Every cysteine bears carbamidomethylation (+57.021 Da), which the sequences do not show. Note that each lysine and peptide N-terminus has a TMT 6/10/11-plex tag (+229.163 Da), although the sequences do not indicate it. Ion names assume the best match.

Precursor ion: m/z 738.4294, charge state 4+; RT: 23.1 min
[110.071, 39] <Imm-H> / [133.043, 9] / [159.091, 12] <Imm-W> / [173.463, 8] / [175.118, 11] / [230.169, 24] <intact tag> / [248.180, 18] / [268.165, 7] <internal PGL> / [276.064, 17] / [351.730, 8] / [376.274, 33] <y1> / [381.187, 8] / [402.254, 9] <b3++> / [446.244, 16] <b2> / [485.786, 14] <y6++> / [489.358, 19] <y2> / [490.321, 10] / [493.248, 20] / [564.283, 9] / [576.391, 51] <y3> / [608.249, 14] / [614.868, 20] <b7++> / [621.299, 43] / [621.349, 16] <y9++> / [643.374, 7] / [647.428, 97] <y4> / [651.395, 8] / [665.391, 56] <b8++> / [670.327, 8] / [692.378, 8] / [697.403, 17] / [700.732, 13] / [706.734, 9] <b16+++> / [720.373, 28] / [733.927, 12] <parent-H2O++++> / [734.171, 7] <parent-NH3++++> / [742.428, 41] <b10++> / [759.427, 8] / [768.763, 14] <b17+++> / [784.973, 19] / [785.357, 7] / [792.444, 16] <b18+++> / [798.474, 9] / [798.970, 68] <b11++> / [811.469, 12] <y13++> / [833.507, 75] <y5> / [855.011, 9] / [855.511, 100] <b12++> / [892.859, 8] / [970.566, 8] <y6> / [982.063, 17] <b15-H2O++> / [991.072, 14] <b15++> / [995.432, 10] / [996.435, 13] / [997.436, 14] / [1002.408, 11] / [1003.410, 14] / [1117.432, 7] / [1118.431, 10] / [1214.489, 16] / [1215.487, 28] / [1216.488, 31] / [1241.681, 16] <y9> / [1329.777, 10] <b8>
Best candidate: TDKPVTQTPGLLPSSHWASLK [0.99]
Modifications: only the fixed ones | Molecular formula: C126[13C]12H223N30[15N]3O37 | Monoisotopic mass: 2949.6896 Da | Intensity explained: 63% | Bonds covered: 13 of 20 | From protein: Methyltransferase-like protein (CTHT_0029030, G0S816) | Taxon: Chaetomium thermophilum

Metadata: Taxonomy: Thermochaetoides thermophila. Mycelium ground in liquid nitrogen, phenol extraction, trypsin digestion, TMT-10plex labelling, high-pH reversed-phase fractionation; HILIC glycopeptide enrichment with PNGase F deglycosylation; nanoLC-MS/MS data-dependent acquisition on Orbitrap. Sample details: strain: CGMCC 3.17990; material: mycelium; medium: CCM medium; time: 3 days growth; temperature: 30, 50 and 55 °C mixed in one TMT set; fraction: 5. Digestion: trypsin. These are HCD spectra acquired on Q Exactive Plus.